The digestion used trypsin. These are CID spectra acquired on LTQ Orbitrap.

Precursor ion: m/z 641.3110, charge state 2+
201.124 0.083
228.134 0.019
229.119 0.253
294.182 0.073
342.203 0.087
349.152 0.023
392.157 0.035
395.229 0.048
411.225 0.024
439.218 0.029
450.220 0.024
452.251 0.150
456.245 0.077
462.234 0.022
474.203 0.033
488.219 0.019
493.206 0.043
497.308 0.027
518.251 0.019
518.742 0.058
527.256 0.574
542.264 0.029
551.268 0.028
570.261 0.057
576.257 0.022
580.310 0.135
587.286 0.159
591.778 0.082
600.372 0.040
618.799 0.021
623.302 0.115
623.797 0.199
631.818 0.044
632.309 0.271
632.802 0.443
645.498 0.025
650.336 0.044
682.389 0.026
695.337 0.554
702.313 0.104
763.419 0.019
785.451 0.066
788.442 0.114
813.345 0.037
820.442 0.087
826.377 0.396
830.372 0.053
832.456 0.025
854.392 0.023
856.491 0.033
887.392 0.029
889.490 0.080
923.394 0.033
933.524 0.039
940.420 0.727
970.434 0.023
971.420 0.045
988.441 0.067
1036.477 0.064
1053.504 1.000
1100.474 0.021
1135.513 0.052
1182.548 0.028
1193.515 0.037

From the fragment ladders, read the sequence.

The precursor sits at m/z 641.3110 with charge 2+, so the neutral mass is 1280.607 Da.

y ions: C-terminus first, starting mass water plus a proton (19.018):
y2 294.182: +275.164 = a gap that may be F + K (this step gives no order)
y3 395.229: +101.047 = T
y4 452.251: +57.022 = G
y5 580.310: +128.059 = Q
y6 695.337: +115.027 = D
y7 826.377: +131.040 = M
y8 940.420: +114.043 = N
y9 1053.504: +113.084 = L/I
y10 1182.548: +129.044 = E
Difference between MH+ and the last y ion: 99.07 = V

With a proton (1.007) as the starting point, the b ladder from the N-terminus reads:
b2 229.119: +228.112 = a gap that may be D + L/I, or E + V, or M + P (this step gives no order)
b3 342.203: +113.084 = L/I
b4 456.245: +114.042 = N
b5 587.286: +131.041 = M
b6 702.313: +115.027 = D
b7 830.372: +128.059 = Q
b8 887.392: +57.020 = G
b9 988.441: +101.049 = T
b10 1135.513: +147.072 = F
From: last b ion; to: whole peptide (MH+ - H2O); difference: 128.09 = K

It matches VELNMDQGTFK, which is 1280.607 Da by calculation. Telling L from I takes more than these masses.

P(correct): 99%
Peaks accounted for: a2+ 201.124; int(LN) 228.134; b2+ 229.119; y2+ 294.182; b3+ 342.203; y3+ 395.229; b4-NH3+ 439.218; y4+ 452.251; b4+ 456.245; int(LNMD) 474.203; int(ELNM) 488.219; y9-H2O++ 518.251; y9-NH3++ 518.742; y9++ 527.256; b5-NH3+ 570.261; y5+ 580.310; b5+ 587.286; y10++ 591.778; precursor-H2O++ 632.309; precursor-NH3++ 632.802; y6+ 695.337; b6+ 702.313; b7-NH3+ 813.345; y7+ 826.377; b7+ 830.372; b8+ 887.392; y8-NH3+ 923.394; y8+ 940.420; b9-H2O+ 970.434; b9-NH3+ 971.420; b9+ 988.441; y9-NH3+ 1036.477; y9+ 1053.504; b10+ 1135.513; y10+ 1182.548